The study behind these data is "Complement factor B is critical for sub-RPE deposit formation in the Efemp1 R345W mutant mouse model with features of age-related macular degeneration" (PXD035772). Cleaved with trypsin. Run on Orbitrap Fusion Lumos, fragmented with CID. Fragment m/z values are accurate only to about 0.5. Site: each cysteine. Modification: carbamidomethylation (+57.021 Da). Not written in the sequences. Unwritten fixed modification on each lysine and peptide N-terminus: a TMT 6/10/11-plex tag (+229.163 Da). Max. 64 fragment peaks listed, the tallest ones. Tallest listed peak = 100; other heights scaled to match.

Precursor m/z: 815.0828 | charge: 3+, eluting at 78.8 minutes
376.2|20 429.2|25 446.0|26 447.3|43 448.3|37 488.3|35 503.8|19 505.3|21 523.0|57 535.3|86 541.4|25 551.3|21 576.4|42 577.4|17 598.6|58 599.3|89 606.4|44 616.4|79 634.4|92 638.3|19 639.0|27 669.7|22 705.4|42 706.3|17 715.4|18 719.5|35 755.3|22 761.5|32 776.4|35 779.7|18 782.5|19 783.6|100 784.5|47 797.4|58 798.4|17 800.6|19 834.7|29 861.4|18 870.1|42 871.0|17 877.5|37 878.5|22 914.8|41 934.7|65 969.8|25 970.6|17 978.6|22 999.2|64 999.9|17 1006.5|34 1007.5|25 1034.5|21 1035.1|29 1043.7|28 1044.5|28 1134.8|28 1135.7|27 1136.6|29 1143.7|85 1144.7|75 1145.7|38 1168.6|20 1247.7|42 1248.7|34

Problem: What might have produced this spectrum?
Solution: EEQPPRDDAAVETAEEAK
Chance of being right: 0.99
Next best: none found

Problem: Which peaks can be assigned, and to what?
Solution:
- y(1), 376.2
- y(2), 447.3
- y(3), 576.4
- y(4), 705.4
- y(5), 776.4
- y(6), 877.5
- y(7), 1006.5
- y(7)(2+), 503.8
- y(10), 1247.7
- y(15)(2+), 914.8
- y(16)(2+), 978.6
- b(2), 488.3
- b(3), 616.4
- b(7)(2+), 541.4
- b(9)(2+), 634.4
- b(10)(2+), 669.7
- b(11)(2+), 719.5
- b(13)(2+), 834.7
- b(14)(2+), 870.1
- b(15)(2+), 934.7
- b(16)(2+), 999.2
- a(5), 782.5
- a(8), 1168.6
- y(3) isotope, 577.4
- y(4) isotope, 706.3
- y(6) isotope, 878.5
- y(7) isotope, 1007.5
- y(10) isotope, 1248.7